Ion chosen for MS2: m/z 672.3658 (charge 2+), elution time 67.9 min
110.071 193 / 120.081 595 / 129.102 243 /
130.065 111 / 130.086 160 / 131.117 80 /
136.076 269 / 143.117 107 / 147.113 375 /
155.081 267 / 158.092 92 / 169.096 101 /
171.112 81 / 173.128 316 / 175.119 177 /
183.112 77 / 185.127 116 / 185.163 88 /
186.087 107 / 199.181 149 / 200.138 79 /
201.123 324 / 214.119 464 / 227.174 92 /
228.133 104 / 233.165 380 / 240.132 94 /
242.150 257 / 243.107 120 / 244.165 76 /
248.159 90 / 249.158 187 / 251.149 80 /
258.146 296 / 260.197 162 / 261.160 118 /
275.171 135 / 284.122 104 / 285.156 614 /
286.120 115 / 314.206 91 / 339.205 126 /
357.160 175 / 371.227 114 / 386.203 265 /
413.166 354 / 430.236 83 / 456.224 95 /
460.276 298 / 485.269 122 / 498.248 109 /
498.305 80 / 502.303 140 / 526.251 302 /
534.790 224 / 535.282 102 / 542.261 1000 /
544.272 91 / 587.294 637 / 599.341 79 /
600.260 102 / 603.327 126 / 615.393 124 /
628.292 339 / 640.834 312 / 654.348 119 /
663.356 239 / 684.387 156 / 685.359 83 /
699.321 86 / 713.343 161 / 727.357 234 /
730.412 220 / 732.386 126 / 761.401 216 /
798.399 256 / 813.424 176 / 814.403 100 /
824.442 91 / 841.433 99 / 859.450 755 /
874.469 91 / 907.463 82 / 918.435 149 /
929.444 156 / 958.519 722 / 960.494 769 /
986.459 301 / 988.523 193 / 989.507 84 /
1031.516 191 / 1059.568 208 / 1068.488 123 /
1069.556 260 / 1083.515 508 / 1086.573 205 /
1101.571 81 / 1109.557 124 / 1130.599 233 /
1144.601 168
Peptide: SGLQVEDLNQLK
Probability correct: 99%
Formula: C57H98N16O21
Theoretical neutral mass: 1342.7092 Da
Intensity explained: 24%
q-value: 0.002
Protein's organism: Rattus norvegicus
Neutral mass: 1342.717 Da
Assigned peaks: 147.113: y1; 260.197: y2; 502.303: y4; 615.393: y5; 730.412: y6; 859.450: y7; 430.236: y7++; 958.519: y8; 1086.573: y9; 258.146: b3; 386.203: b4; 485.269: b5; 129.102: y1-H2O; 130.086: y1-NH3; 371.227: y3-NH3; 841.433: y7-H2O; 1069.556: y9-NH3; 534.790: y9-H2O++; 535.282: y9-NH3++; 240.132: b3-H2O; 663.356: prec-H2O++
Likely interfering peptide: FLPGMAVGYSSSK, charge 2, m/z 672.34; its peaks: 261.160: b2; 628.292: y6; 727.357: y7; 798.399: y8; 929.444: y9; 986.459: y10; 1083.515: y11

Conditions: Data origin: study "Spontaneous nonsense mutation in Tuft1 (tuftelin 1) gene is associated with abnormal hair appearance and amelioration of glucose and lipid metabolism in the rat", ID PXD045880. Material from Rattus norvegicus was analysed. Sample details: strain: BXH6 recombinant inbred; material: liver; genotype: Tuft1 nonsense mutant. Digest: trypsin. Setup: Orbitrap Exploris 480, HCD.